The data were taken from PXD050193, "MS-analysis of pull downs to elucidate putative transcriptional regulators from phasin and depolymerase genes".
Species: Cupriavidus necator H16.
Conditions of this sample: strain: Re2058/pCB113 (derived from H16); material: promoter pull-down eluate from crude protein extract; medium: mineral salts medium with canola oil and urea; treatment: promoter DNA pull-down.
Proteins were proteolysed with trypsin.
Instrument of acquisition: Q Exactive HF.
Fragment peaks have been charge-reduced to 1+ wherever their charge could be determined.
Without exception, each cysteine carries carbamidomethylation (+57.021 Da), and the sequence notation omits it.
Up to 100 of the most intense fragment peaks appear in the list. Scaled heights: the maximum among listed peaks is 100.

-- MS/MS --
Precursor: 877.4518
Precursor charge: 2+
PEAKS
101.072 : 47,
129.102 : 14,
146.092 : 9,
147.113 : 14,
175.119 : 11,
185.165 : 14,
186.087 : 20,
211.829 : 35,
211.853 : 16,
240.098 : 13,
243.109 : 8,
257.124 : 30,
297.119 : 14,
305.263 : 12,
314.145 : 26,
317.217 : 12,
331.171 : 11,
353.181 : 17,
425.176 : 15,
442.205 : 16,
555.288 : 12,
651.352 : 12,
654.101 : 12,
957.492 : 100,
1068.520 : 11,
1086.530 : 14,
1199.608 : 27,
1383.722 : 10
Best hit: ANQQLLEPGDIEEGLK [firm]
Mods: none
Elemental formula: C75H124N20O28
Calculated monoisotopic mass: 1752.8894 Da
Bonds covered: 8 of 15
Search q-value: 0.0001
Source protein: Metalloprotease (H16_A3603, Q0K5R0)
Species: Cupriavidus necator
Measured neutral mass: 1752.889 Da
Order not fixed by the main ion series: A1-N2, P8-E13, G14-L15
Assignments:
- y1, 147.113
- y3, 317.217
- y9, 957.492
- y10, 1086.530
- y11, 1199.608
- b2, 186.087
- b3, 314.145
- b4, 442.205
- b5, 555.288
- y1-18, 129.102
- y10-18, 1068.520
- b3-17, 297.119
- b4-17, 425.176
- b6-17, 651.352
- NQ internal, 243.109
- QQ internal, 257.124
- immonium Q, 101.072